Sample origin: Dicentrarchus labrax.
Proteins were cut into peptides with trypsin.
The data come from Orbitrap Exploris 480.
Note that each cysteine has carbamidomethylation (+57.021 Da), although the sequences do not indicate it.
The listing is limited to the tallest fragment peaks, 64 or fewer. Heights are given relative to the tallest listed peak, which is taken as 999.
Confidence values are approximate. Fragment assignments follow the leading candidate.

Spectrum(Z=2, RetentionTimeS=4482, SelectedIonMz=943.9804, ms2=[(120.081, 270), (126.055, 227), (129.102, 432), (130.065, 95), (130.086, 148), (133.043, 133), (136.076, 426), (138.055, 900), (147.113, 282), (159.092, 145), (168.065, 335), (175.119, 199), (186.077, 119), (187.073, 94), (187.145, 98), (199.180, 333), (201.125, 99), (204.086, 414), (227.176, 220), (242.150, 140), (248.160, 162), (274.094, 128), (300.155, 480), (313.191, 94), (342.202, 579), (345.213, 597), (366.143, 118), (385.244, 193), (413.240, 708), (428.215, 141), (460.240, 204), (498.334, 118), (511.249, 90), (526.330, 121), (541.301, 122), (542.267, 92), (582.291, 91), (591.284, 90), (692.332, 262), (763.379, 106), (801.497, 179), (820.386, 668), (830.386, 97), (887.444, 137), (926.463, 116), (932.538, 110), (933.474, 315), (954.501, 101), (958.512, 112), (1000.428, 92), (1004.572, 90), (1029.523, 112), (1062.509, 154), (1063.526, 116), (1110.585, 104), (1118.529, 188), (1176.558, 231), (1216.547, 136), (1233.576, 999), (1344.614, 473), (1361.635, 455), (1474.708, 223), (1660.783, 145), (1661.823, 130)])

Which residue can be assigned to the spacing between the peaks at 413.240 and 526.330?
The gap amounts to 113.090; the matching residue is leucine or isoleucine (L/I) at residue mass 113.084.

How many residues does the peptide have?
18 amino acid residues.

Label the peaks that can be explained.
y1 +K at 147.113; y2 +T at 248.160; y3 +P at 345.213; y4 +D at 460.240; y5 +M at 591.284; y6 +T at 692.332; y8 +GA at 820.386; y9 +I at 933.474; y10 +E at 1062.509; y11 +N at 1176.558; y12 +G at 1233.576; y13 +Q at 1361.635; y14 +L at 1474.708; y16 +DA at 1660.783; y17 2+ +L at 887.444; b2 +IL at 227.176; b3 +D at 342.202; b4 +A at 413.240; b5 +L at 526.330; b9 at 954.501; y1-H2O at 129.102; y1-NH3 at 130.086; y12-NH3 at 1216.547; y13-NH3 at 1344.614; a2 at 199.180; a4 at 385.244; DA internal at 187.073; LQ internal at 242.150; LDA internal at 300.155; DALQ internal at 428.215

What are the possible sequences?
ILDALQGNEIGATMDPTK
Assignment confidence: 0.99

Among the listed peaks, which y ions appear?
y1, y2, y3, y4, y5, y6, y8, y9, y10, y11, y12, y13, y14, y16 and y17.

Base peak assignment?
m/z 1233.576 corresponds to y12, i.e. the last 12 residues (GNEIGATMDPTK), charge 1+.

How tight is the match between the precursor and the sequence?
Calculation gives m/z 943.9800, hence an error of +0.4 ppm.